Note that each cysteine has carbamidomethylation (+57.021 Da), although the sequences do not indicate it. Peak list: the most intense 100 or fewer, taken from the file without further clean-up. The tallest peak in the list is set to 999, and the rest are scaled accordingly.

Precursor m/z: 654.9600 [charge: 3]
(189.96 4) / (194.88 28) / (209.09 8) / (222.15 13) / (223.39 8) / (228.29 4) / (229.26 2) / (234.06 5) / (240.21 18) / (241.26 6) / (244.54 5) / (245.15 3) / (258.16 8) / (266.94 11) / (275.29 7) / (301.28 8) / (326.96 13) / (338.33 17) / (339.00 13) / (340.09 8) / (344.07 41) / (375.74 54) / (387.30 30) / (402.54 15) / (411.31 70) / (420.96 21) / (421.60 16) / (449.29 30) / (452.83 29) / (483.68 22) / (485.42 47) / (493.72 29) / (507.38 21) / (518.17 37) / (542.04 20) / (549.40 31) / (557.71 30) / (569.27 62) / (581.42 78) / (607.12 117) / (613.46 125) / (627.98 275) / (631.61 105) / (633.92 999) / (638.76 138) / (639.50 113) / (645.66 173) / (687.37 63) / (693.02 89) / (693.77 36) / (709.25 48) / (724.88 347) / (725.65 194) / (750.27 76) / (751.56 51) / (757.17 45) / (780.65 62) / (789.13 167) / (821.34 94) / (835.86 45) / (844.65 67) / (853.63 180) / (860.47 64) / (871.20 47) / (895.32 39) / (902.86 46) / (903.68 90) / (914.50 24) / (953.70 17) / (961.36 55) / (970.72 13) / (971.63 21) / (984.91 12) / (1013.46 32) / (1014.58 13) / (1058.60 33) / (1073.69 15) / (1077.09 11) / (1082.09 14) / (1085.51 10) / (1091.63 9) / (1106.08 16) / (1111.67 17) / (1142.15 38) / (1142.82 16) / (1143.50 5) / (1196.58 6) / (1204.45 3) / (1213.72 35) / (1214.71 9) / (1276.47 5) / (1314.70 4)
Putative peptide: ASVEKGDYYEAHQM[Oxidation]YR
Certainty: 99%
PTMs: oxidation on M14
Monoisotopic mass: 1961.8578 Da
Precursor error: +0.2 ppm
Matched intensity: 33%
Species: Homo sapiens
Explained peaks: 375.74 = y5++; 387.30 = b4; 411.31 = y6++; 507.38 = b9++; 607.12 = b11++; 613.46 = y4; 631.61 = y15+++; 638.76 = y9++; 687.37 = b7; 724.88 = y11++; 750.27 = y5; 789.13 = y12++; 821.34 = y6; 853.63 = y13++; 902.86 = y14++; 1013.46 = b9; 1014.58 = b9 iso1; 1213.72 = b11; 1214.71 = b11 iso1

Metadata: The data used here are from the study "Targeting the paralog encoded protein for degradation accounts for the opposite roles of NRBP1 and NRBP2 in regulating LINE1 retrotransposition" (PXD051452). The material is from Homo sapiens. Experimental condition: strain: MCF-7; material: cells; extract: immunoprecipitate, in-gel trypsin digest. The proteins were cleaved with trypsin. Fragment masses are of low resolution, good to about 0.5 m/z.